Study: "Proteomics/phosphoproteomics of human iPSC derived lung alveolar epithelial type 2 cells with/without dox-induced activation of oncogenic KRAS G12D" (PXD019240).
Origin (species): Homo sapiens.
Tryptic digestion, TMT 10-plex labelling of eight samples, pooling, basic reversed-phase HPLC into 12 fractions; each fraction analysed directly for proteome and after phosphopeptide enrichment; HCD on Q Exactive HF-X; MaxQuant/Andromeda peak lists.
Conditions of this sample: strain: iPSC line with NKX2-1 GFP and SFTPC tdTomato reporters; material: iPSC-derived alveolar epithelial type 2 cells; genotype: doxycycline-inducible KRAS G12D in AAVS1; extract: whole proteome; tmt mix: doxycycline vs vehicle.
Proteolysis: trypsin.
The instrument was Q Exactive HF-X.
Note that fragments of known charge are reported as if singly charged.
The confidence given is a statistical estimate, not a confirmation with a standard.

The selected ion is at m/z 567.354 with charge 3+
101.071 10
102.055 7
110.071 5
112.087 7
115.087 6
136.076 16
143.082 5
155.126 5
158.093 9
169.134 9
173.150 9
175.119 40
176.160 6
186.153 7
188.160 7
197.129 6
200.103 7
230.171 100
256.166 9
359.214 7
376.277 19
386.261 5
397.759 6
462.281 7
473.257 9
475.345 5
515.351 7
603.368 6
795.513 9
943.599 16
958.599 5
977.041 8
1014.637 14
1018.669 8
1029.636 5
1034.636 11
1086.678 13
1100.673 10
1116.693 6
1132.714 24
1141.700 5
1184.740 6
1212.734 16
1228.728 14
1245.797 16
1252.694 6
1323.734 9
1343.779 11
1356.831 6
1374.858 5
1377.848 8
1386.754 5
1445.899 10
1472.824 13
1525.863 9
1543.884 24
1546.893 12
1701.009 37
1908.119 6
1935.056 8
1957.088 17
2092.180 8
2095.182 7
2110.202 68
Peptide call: AAIAQLNGK[TMT6plex]EVK[TMT6plex]
ID confidence: 90%
Runners-up: nothing close
Mods: a TMT 6/10/11-plex tag on K9 and a TMT 6/10/11-plex tag on K12; Calculated monoisotopic mass: 1699.0398 Da; Organism: Homo sapiens; Measured neutral mass: 1699.040 Da; Order not shown by the fragments: A4-Q5, G8-E10
Ions assigned:
y1	376.28
y2	475.35
y5	1018.67
y6	1132.71
y7	1245.80
b2	143.08
b3	256.17
y8-17	1356.83
a2	115.09
Imm-Q	101.07
Imm-E	102.06
intact tag	230.17